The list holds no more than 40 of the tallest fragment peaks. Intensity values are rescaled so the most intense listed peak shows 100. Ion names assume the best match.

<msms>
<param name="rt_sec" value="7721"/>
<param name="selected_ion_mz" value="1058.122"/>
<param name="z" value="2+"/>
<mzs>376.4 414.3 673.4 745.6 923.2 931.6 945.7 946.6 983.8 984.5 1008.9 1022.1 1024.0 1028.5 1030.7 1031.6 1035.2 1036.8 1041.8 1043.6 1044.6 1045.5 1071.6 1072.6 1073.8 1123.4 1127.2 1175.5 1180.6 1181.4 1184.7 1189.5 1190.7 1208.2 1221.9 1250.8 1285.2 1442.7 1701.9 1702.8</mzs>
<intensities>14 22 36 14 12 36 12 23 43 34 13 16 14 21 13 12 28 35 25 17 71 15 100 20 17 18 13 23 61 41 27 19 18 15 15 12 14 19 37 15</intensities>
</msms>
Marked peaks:
- 376.4: y_1 +K[+229.1629]
- 673.4: y_4 +PEA
- 1071.6: y_8
- 1184.7: y_9 +I
- 1701.9: y_13
- 414.3: b_2 +[+229.1629]-AL
- 931.6: b_6
- 1044.6: b_7 +I
- 1442.7: b_11
- 1045.5: b_7 iso1
- 1072.6: y_8 iso1
- 1702.8: y_13 iso1
Top hit: [+229.1629]-ALPSFWIPSLTPEAK[+229.1629] (good)
Modifications: a TMT 6/10/11-plex tag on the N-terminus and a TMT 6/10/11-plex tag on K15
Chemical formula: C96[13C]8H161N19[15N]2O25
Theoretical neutral mass: 2114.2182 Da
Share of listed intensity explained: 41%
Bond coverage: 5 of 14
Protein match: Nitric oxide synthase-interacting protein (Nosip, Q9D6T0)
Organism: Mus musculus
Precursor neutral mass: 2114.229 Da
Order taken from the database: A1-L2, P3-W6, P8-T11, P12-A14

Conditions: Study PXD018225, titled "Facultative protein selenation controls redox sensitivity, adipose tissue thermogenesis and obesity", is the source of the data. Derived from Mus musculus. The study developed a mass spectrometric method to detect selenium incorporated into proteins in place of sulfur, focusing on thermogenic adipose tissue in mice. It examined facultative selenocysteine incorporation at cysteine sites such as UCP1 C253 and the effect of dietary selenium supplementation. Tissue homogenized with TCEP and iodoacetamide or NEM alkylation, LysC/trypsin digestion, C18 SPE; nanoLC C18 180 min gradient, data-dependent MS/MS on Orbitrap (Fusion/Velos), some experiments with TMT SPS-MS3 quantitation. Proteins were subjected to digestion with trypsin. Spectra from LTQ Orbitrap Velos, fragmentation method CID. Expect fragment mass errors of up to 0.5 m/z.